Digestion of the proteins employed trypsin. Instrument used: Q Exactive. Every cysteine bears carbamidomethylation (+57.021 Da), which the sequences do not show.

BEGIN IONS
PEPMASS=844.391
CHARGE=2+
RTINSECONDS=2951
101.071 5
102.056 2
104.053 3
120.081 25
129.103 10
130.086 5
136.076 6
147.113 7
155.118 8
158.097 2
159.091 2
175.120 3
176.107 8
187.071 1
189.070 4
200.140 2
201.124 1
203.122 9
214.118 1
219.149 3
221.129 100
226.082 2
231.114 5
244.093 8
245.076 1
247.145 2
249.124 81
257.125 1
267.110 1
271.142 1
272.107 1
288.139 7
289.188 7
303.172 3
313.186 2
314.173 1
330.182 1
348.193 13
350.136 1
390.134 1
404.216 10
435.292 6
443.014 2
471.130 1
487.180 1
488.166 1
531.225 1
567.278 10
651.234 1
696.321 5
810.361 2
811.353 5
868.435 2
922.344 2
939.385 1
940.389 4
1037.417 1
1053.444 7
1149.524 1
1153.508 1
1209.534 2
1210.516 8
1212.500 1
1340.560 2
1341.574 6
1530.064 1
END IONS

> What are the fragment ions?
102.056 -> imm(E), 104.053 -> imm(M), 120.081 -> imm(F), 129.103 -> y1-H2O, 130.086 -> y1-NH3, 136.076 -> imm(Y), 147.113 -> y1, 187.071 -> internal DA, 189.070 -> internal MG, 200.140 -> y2-H2O, 201.124 -> y2-NH3, 214.118 -> internal VN, 219.149 -> internal FV-CO, 221.129 -> a2, 226.082 -> internal NE-H2O, 231.114 -> b2-H2O, 244.093 -> internal NE, 247.145 -> internal FV, 249.124 -> b2, 271.142 -> internal GVN, 288.139 -> internal VMG, 289.188 -> y3, 330.182 -> b3-H2O, 348.193 -> b3, 350.136 -> internal YDA, 404.216 -> y4, 487.180 -> internal NENE, 567.278 -> y5, 696.321 -> y6, 810.361 -> y7, 1053.444 -> y9, 1209.534 -> y11, 1340.560 -> y12

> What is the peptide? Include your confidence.
  TFVMGVNENEYDAAK	99%

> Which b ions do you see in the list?
b2 and b3.